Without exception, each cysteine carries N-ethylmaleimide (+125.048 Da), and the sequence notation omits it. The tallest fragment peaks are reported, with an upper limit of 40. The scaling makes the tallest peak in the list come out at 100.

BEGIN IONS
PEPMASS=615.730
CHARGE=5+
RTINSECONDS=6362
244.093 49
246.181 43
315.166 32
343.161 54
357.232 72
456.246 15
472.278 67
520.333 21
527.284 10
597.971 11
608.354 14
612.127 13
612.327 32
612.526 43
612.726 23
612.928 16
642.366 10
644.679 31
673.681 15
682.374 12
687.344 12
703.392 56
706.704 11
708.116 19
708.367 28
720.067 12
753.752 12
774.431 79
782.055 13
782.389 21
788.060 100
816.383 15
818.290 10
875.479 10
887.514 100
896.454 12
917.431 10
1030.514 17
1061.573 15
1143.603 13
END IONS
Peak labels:
y2	246.181
y6²⁺	357.232
y4	472.278
b16³⁺	597.971
precursor-H2O⁵⁺	612.127
precursor-NH3⁵⁺	612.327
precursor-NH3⁵⁺ isotope	612.526
precursor-NH3⁵⁺ 2nd isotope	612.726
precursor-NH3⁵⁺ 3rd isotope	612.928
y11²⁺	642.366
y17³⁺	644.679
b18³⁺	673.681
y18³⁺	682.374
b6	687.344
b19³⁺	706.704
y19³⁺	720.067
y20³⁺	753.752
b21³⁺	788.060
b7	816.383
b16²⁺	896.454
b8	917.431
b9	1030.514
b10	1143.603
Proposed sequence: SRVETNETLLHSLSSHINVEDIKPEVK [0.90]
Modified residues: none | Elemental formula: C132H220N38O46 | Calculated mass: 3073.6044 Da | Intensity explained: 52% | Bond coverage: 11 of 26 | Protein match: KAT8 regulatory NSL complex subunit 2 (dgt1, A0A0B4LHU7) | Residues: 125-151 | Neutral mass: 3073.614 Da | Stretches of unproven order: S1-N6, H11-H16, I17-N18, E20-D21, I22-K23, P24-E25, V26-K27
Likely co-fragmented peptide: DAGVIAGLQVMR/2 at m/z 615.34, with b3 244.093, b4 343.161, b5 456.246, b6 527.284, y6 703.392, y7 774.431, y8 887.514

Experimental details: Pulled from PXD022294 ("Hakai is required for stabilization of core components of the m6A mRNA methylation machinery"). Sample organism: Drosophila melanogaster. Experimental condition: strain: S2R+; material: cells; silac mix: Hakai knockdown (heavy) vs lacZ control knockdown (light), forward. The proteins underwent trypsin digestion. Mass spectrometer: Q Exactive Plus. Fragmentation method: HCD.